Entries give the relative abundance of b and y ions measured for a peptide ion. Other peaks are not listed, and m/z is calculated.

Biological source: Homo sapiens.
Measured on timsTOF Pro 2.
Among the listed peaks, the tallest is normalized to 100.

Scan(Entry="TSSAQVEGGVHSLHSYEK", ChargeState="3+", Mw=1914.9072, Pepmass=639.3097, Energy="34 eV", mass_to_charge=[475.215, 500.746, 526.251, 527.252, 574.283, 607.302, 627.310, 663.310, 671.823, 695.839, 721.357, 776.394, 785.386, 820.887, 820.905, 863.426, 864.421, 907.937, 916.437, 1000.485, 1156.575, 1213.596, 1342.639, 1390.671], I=[38, 46, 35, 27, 12, 63, 36, 32, 100, 65, 64, 33, 47, 43, 40, 30, 67, 43, 6, 14, 36, 18, 35, 4], assignment=["b5", "y8++", "y4", "b11++", "b6", "y11++", "b13++", "y5", "y12++", "b14++", "y13++", "y6", "y14++", "b16++", "y15++", "y7", "y16++", "y17++", "b10", "y8", "y10", "y11", "y12", "b14"])

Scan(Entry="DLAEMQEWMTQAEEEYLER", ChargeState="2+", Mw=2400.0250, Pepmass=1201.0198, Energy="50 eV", mass_to_charge=[304.162, 417.246, 429.198, 817.340, 838.394, 967.437, 1134.459, 1166.532, 1363.566, 1398.621], I=[100, 66, 61, 33, 70, 29, 57, 67, 29, 44], assignment=["y2", "y3", "b4", "b7", "y6", "y7", "b9", "y9", "b11", "y11"])

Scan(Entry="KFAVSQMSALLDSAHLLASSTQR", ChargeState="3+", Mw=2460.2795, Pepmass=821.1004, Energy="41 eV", mass_to_charge=[246.132, 347.208, 404.225, 446.276, 491.257, 506.780, 533.308, 542.299, 578.289, 585.815, 643.328, 646.339, 649.326, 661.367, 689.855, 725.374, 756.412, 762.410, 791.931, 792.407, 793.903, 850.445, 875.495, 900.967, 906.987, 950.476, 1008.513, 1012.553, 1058.047, 1063.560, 1083.591, 1093.565, 1144.091, 1167.099, 1170.623, 1176.645, 1449.741], I=[3, 19, 24, 34, 15, 27, 24, 43, 28, 34, 36, 29, 25, 3, 25, 33, 31, 41, 28, 28, 100, 34, 29, 32, 29, 25, 27, 3, 32, 15, 22, 30, 30, 36, 12, 27, 7], assignment=["y4++", "b3", "y3", "b4", "y4", "y9++", "b5", "y10++", "y5", "y11++", "y12++", "b12++", "y6", "b6", "b13++", "b14++", "y14++", "y7", "y15++", "b7", "b15++", "b16++", "y8", "y17++", "b17++", "b9", "y19++", "y9", "y20++", "b10", "y10", "y21++", "b22++", "y22++", "y11", "b11", "b14"])

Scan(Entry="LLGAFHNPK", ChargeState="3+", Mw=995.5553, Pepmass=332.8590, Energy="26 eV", mass_to_charge=[227.175, 495.267, 639.361, 642.336, 713.373], I=[50, 100, 6, 53, 37], assignment=["b2", "y4", "b6", "y5", "y6"])

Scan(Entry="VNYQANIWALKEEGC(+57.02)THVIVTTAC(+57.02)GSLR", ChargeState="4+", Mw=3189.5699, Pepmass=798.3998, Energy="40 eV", mass_to_charge=[332.166, 375.235, 377.182, 432.257, 505.241, 576.278, 592.287, 651.354, 657.353, 663.324, 690.321, 707.877, 764.372, 803.405, 816.403, 865.420, 880.925, 945.446, 964.488, 1007.976, 1009.493, 1057.510, 1060.521, 1066.035, 1077.572, 1101.554, 1114.052, 1176.641, 1194.594, 1251.136, 1313.699, 1407.705, 1414.747, 1574.778, 1631.799], I=[43, 57, 74, 35, 44, 50, 47, 40, 86, 75, 30, 75, 40, 43, 24, 96, 51, 59, 80, 46, 38, 38, 22, 46, 100, 40, 64, 42, 50, 34, 31, 40, 18, 30, 24], assignment=["y6++", "y3", "b3", "y4", "b4", "b5", "y5", "b11++", "y12++", "y6", "b6", "y13++", "y7", "b7", "y15++", "y8", "y16++", "y17++", "y9", "b17++", "y18++", "b18++", "b9", "y19++", "y10", "y20++", "b19++", "y11", "y21++", "y22++", "y12", "y25++", "y13", "y14", "y15"])

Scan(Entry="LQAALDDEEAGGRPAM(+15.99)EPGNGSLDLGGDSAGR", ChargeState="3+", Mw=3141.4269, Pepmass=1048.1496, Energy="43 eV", mass_to_charge=[313.187, 384.224, 390.210, 497.308, 505.237, 562.258, 612.335, 619.279, 686.826, 732.363, 751.348, 847.390, 856.405, 885.902, 985.447, 1015.471, 1019.960, 1043.982, 1048.471, 1056.484, 1079.501, 1113.506, 1144.022, 1206.043, 1218.571, 1266.057, 1323.570, 1326.628, 1380.112, 1415.631, 1451.149], I=[62, 58, 54, 29, 46, 41, 21, 36, 36, 21, 46, 10, 23, 48, 41, 17, 29, 27, 100, 23, 34, 25, 51, 22, 15, 28, 45, 21, 12, 5, 31], assignment=["b3", "b4", "y4", "b5", "y5", "y6", "b6", "y7", "y15++", "y8", "y16++", "y9", "b8", "b17++", "b9", "y21++", "b20++", "y22++", "b21++", "b10", "y23++", "b11", "y24++", "b24++", "y13", "y26++", "y27++", "b13", "y28++", "y29++", "y30++"])